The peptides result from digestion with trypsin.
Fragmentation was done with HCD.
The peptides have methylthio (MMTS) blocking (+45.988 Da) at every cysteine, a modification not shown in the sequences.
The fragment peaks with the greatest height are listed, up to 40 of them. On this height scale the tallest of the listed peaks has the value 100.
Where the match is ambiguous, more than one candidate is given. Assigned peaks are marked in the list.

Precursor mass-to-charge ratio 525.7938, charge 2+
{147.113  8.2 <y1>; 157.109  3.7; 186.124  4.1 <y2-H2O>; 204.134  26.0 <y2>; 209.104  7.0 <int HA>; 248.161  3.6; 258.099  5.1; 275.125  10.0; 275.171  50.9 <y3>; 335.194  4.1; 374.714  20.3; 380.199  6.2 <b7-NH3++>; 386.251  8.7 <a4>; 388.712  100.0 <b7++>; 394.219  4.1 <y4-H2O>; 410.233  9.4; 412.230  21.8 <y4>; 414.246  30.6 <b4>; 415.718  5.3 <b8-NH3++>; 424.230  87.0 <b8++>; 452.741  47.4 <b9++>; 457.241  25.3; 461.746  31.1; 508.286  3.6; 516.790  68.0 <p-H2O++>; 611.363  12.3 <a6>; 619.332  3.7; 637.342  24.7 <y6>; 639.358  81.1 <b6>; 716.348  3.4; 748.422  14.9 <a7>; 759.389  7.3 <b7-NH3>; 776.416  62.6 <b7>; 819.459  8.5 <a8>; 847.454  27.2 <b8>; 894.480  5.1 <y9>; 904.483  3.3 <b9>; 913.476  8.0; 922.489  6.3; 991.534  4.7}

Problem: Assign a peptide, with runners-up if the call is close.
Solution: RASVPQHAGK
Probability: 0.99

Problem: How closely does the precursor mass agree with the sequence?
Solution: Calculation gives m/z 525.7938, hence an error of 0.0 ppm.

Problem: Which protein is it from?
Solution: Nucleolar and coiled-body phosphoprotein 1 (Nolc1, E9Q5C9), residues 114 to 123.

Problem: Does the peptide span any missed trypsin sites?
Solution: 1 (after R1).